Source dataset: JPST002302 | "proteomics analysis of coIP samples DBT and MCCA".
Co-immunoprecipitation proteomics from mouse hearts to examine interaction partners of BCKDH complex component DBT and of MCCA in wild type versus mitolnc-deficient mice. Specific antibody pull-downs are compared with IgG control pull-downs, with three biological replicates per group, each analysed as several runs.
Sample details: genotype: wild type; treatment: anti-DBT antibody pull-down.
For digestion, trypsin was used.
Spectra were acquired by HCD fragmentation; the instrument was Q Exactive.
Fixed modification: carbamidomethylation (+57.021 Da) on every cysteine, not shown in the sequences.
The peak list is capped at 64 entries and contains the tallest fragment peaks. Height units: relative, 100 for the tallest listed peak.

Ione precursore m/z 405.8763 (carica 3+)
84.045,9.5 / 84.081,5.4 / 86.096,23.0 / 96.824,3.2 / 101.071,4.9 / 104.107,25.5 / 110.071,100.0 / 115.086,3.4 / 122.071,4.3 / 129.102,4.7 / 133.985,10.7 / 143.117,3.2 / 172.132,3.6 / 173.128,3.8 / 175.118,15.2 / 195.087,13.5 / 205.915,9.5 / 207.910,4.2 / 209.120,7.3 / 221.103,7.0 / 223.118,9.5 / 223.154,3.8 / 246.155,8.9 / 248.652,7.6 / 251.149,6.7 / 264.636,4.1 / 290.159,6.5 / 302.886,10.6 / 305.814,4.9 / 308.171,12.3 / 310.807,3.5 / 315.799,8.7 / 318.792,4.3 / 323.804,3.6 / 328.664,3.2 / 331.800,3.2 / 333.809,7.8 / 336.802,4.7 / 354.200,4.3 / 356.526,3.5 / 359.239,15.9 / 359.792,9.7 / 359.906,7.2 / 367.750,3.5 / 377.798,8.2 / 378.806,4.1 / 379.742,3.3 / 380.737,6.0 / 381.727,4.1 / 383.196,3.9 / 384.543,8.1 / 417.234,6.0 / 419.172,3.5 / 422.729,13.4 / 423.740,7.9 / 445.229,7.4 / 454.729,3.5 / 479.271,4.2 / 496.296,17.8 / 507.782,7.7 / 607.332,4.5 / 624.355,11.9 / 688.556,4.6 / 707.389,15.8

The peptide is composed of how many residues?
A total of 10 residues.

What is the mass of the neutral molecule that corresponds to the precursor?
Subtract 1.00728 from the m/z and multiply the result by 3: 1214.607 Da.

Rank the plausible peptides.
HGIHM(ox)QHIAR (0.99)

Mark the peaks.
175.118,y1
246.155,y2
359.239,y3
496.296,y4
248.652,y4²⁺
624.355,y5
454.729,y7²⁺
195.087,b2
308.171,b3
445.229,b4
223.118,b4²⁺
479.271,y4-NH3
607.332,y5-NH3
707.389,y6-CH4SO
422.729,y7-CH4SO²⁺
290.159,b3-H2O
417.234,a4
384.543,precursor-CH4SO³⁺
223.154,internal IH-CO
251.149,internal IH
84.045,imm. Q-NH3
86.096,imm. L/I
101.071,imm. Q
110.071,imm. H